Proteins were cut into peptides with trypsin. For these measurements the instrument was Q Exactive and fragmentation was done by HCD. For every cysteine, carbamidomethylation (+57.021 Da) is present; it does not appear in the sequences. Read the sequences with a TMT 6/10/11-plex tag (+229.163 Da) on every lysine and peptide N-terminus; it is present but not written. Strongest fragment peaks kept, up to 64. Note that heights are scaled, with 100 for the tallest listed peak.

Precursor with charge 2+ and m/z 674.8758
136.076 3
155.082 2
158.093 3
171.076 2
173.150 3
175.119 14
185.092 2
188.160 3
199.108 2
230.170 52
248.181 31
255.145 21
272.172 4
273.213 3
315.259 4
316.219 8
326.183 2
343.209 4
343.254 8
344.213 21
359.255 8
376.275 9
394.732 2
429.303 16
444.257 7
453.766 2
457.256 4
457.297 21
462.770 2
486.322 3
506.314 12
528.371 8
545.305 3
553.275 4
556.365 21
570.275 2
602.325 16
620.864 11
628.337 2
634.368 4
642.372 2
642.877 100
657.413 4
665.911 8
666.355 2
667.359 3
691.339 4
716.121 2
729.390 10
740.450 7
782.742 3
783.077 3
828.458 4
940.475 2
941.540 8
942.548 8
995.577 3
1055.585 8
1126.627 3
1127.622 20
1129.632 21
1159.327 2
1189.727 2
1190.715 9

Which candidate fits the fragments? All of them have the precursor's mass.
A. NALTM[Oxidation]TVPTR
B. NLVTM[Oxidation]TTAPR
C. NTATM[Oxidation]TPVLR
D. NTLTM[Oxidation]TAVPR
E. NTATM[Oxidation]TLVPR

B, which is NLVTM[Oxidation]TTAPR.

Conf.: 0.99
Marked peaks: precursor-CH4SO 2+ 642.877, whole tag 230.170, b1 344.213, y2-NH3 255.145, b3 556.365, b2 457.297, a2 429.303, y1 175.119, y7-CH4SO 729.390, a3 528.371, a1 316.219, b7-CH4SO 942.548, y9-CH4SO 941.540, y4 444.257, b5-CH4SO 740.450, y3 343.209, y8-CH4SO 828.458, y2 272.172, b4 657.413, y5 545.305, y1-NH3 158.093, y6-CH4SO 628.337, y3-NH3 326.183